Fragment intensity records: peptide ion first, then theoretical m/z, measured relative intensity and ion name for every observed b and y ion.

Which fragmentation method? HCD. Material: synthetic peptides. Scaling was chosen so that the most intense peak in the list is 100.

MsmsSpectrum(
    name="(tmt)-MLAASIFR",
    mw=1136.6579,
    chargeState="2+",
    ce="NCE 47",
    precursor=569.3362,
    peaks=[
    (816.485, 2, "b(6)+"),
    (777.462, 14, "y(7)+"),
    (703.401, 59, "b(5)+"),
    (664.378, 12, "y(6)+"),
    (616.369, 73, "b(4)+"),
    (593.341, 6, "y(5)+"),
    (545.332, 75, "b(3)+"),
    (522.303, 6, "y(4)+"),
    (474.295, 50, "b(2)+"),
    (435.271, 7, "y(3)+"),
    (361.211, 67, "b(1)+"),
    (322.187, 14, "y(2)+"),
    (175.119, 100, "y(1)+")
]
)

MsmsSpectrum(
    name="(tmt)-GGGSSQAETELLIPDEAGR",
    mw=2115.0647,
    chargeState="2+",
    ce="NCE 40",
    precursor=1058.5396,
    peaks=[
    (1829.888, 2, "y(18)+"),
    (1772.866, 2, "y(17)+"),
    (1628.813, 3, "y(15)+"),
    (1472.779, 3, "b(13)+"),
    (1413.722, 9, "y(13)+"),
    (1359.695, 13, "b(12)+"),
    (1342.685, 7, "y(12)+"),
    (1246.611, 30, "b(11)+"),
    (1213.642, 14, "y(11)+"),
    (1133.527, 61, "b(10)+"),
    (1112.595, 8, "y(10)+"),
    (1004.485, 22, "b(9)+"),
    (983.552, 20, "y(9)+"),
    (903.437, 34, "b(8)+"),
    (870.468, 10, "y(8)+"),
    (858.426, 2, "y(16)++"),
    (774.394, 29, "b(7)+"),
    (757.384, 17, "y(7)+"),
    (703.357, 47, "b(6)+"),
    (644.300, 69, "y(6)+"),
    (575.299, 19, "b(5)+"),
    (488.267, 21, "b(4)+"),
    (432.220, 100, "y(4)+"),
    (401.235, 13, "b(3)+"),
    (303.178, 46, "y(3)+"),
    (287.192, 16, "b(1)+"),
    (232.140, 9, "y(2)+"),
    (175.119, 36, "y(1)+")
]
)

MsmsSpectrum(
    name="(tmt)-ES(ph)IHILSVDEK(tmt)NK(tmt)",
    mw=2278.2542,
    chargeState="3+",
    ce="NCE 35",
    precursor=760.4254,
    peaks=[
    (1390.831, 12, "y(8)+"),
    (1277.747, 11, "y(7)+"),
    (1190.714, 7, "y(6)+"),
    (1091.646, 18, "y(5)+"),
    (877.532, 15, "y(11)++"),
    (820.990, 36, "y(10)++"),
    (776.354, 7, "b(4)+"),
    (752.461, 41, "y(9)++"),
    (695.919, 34, "y(8)++"),
    (639.377, 22, "y(7)++"),
    (595.861, 7, "y(6)++"),
    (546.327, 13, "y(5)++"),
    (526.211, 7, "b(2)+"),
    (490.319, 33, "y(2)+"),
    (488.813, 100, "y(4)++"),
    (445.223, 7, "b(5)++"),
    (424.292, 23, "y(3)++"),
    (388.681, 12, "b(4)++"),
    (376.276, 78, "y(1)+"),
    (359.213, 46, "b(1)+")
]
)

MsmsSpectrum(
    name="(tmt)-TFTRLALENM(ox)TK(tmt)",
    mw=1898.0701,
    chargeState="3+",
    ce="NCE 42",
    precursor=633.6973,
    peaks=[
    (1523.809, 7, "b(11)+"),
    (1275.726, 3, "b(9)+"),
    (1161.683, 2, "b(8)+"),
    (1032.640, 1, "b(7)+"),
    (919.556, 3, "b(6)+"),
    (848.519, 2, "b(5)+"),
    (762.408, 2, "b(11)++"),
    (738.402, 2, "y(4)+"),
    (735.435, 3, "b(4)+"),
    (638.367, 12, "b(9)++"),
    (624.359, 42, "y(3)+"),
    (581.345, 25, "b(8)++"),
    (579.334, 12, "b(3)+"),
    (516.824, 7, "b(7)++"),
    (478.286, 14, "b(2)+"),
    (477.323, 38, "y(2)+"),
    (460.282, 16, "b(6)++"),
    (424.763, 3, "b(5)++"),
    (376.276, 100, "y(1)+"),
    (368.221, 20, "b(4)++"),
    (331.218, 20, "b(1)+")
]
)

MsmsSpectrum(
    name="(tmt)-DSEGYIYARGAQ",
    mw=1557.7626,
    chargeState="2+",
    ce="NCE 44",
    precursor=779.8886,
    peaks=[
    (1214.580, 12, "y(11)+"),
    (1128.541, 4, "b(8)+"),
    (1127.548, 3, "y(10)+"),
    (1057.504, 4, "b(7)+"),
    (998.505, 7, "y(9)+"),
    (941.484, 2, "y(8)+"),
    (894.441, 23, "b(6)+"),
    (781.357, 87, "b(5)+"),
    (778.421, 4, "y(7)+"),
    (665.337, 6, "y(6)+"),
    (642.825, 2, "b(9)++"),
    (618.293, 100, "b(4)+"),
    (561.272, 39, "b(3)+"),
    (502.273, 8, "y(5)+"),
    (432.229, 31, "b(2)+"),
    (431.236, 7, "y(4)+"),
    (345.197, 98, "b(1)+"),
    (275.135, 7, "y(3)+"),
    (218.114, 15, "y(2)+"),
    (147.076, 79, "y(1)+")
]
)

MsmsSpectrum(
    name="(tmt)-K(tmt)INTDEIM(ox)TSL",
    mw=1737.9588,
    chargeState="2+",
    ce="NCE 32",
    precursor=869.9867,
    peaks=[
    (1419.792, 1, "b(8)+"),
    (1272.756, 11, "b(7)+"),
    (1159.672, 18, "b(6)+"),
    (1030.630, 12, "b(5)+"),
    (915.603, 2, "b(4)+"),
    (814.555, 3, "b(3)+"),
    (804.439, 4, "b(10)++"),
    (760.923, 9, "b(9)++"),
    (710.400, 37, "b(8)++"),
    (700.512, 4, "b(2)+"),
    (636.882, 67, "b(7)++"),
    (587.428, 10, "b(1)+"),
    (580.340, 100, "b(6)++"),
    (515.818, 66, "b(5)++"),
    (467.217, 3, "y(4)+"),
    (320.182, 3, "y(3)+"),
    (219.134, 9, "y(2)+"),
    (132.102, 2, "y(1)+")
]
)

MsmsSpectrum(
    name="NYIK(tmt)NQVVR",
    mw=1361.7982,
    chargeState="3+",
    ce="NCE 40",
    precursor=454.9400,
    peaks=[
    (748.456, 3, "b(4)+"),
    (624.885, 3, "y(8)++"),
    (615.357, 31, "y(5)+"),
    (543.353, 29, "y(7)++"),
    (501.314, 15, "y(4)+"),
    (486.811, 47, "y(6)++"),
    (391.198, 6, "b(3)+"),
    (373.256, 28, "y(3)+"),
    (278.114, 15, "b(2)+"),
    (274.187, 26, "y(2)+"),
    (175.119, 100, "y(1)+")
]
)